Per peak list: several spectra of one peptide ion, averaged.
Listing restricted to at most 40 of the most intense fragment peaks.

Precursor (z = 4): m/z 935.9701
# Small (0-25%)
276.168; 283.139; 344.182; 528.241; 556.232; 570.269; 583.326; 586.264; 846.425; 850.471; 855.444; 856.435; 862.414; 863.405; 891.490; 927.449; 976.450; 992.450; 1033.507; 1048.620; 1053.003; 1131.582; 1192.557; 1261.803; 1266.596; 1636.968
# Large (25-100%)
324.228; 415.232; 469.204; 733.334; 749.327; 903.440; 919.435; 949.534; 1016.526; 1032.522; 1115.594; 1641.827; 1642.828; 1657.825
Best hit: ALMM(ox)STNNILSPAN(deam)GEPIIVPSQDVVLGLYYM(ox)TR
ID confidence: 0.30
Competing matches: ALM(ox)M(ox)STNNILSPAN(deam)GEPIIVPSQDVVLGLYYMTR - 0.30; ALM(ox)MSTNNILSPAN(deam)GEPIIVPSQDVVLGLYYM(ox)TR - 0.25; none of these - 0.15
The fragments leave the site open.
Fragment assignments under the best match:
276.168: y2+
586.264: y4+
749.327: y5+
862.414: y6+
919.435: y7+
1032.522: y8+
1131.582: y9+
1657.825: y14+
992.450: b9+
1192.557: b11+
855.444: y7-CH4SO+
324.228: int PII
856.435: y7-CH4SO+ isotope
863.405: y6+ isotope

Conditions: The sample analysed here came from Escherichia coli. The experiment used HCD for fragmentation.